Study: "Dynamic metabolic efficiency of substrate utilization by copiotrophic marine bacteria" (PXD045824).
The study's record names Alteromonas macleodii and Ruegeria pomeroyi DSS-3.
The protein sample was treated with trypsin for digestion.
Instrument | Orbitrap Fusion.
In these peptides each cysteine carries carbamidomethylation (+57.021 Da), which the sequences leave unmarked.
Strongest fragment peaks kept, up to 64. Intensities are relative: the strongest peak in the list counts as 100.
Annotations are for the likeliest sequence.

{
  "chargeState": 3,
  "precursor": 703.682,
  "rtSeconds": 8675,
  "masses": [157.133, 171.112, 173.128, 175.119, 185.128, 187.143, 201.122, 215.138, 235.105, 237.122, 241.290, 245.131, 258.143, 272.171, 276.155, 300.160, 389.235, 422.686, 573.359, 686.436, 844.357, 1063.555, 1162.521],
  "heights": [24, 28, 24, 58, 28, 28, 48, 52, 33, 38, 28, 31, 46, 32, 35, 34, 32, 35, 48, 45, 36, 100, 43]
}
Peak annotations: 157.133 internal-AI-CO, 185.128 internal-AI, 187.143 a2, 215.138 b2, 245.131 internal-ML, 258.143 y2-H2O, 276.155 y2, 389.235 y3, 573.359 y5, 686.436 y6, 844.357 b9-H2O, 1063.555 y9
Proposed peptide: ITTCGGGNTAIDMMLALIEK
Chance of being right: 90%
Modifications: only the fixed ones
Chemical formula: C88H153N23O30S3
Cleavages seen: 6 of 19
Species: Ruegeria pomeroyi
Neutral mass: 2108.024 Da
Order taken from the database: I1-T2, T3-I11, D12-M14, A16-L17, E19-K20